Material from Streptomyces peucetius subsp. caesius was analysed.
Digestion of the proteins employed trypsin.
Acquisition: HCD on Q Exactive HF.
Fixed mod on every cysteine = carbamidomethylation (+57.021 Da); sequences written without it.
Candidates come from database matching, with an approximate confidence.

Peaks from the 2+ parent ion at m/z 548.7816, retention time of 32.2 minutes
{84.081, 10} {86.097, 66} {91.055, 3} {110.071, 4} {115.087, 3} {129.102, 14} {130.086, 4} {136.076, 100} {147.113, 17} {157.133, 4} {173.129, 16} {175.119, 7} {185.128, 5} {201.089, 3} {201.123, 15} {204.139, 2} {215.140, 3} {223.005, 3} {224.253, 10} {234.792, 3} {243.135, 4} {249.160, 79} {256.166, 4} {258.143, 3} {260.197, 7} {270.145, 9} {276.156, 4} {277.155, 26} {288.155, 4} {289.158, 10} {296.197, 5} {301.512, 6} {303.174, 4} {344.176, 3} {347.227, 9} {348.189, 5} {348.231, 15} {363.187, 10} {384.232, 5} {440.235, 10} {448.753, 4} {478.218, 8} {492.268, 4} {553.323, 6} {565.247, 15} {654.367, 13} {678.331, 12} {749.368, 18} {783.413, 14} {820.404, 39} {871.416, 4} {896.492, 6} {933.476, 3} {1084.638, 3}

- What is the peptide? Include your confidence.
  #1 YLAALSDSEK (99%)

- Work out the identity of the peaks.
  147.113 is y1, 276.156 is y2, 363.187 is y3, 478.218 is y4, 565.247 is y5, 678.331 is y6, 749.368 is y7, 820.404 is y8, 277.155 is b2, 348.189 is b3, 129.102 is y1-H2O, 130.086 is y1-NH3, 258.143 is y2-H2O, 249.160 is a2, 157.133 is int(LA-CO), 173.129 is int(LS-CO), 185.128 is int(LA), 201.123 is int(LS), 256.166 is int(LAA), 84.081 is K-NH3 immonium, 86.097 is L/I immonium, 136.076 is Y immonium

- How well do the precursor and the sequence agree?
  Calculation gives m/z 548.7797, hence an error of +3.5 ppm.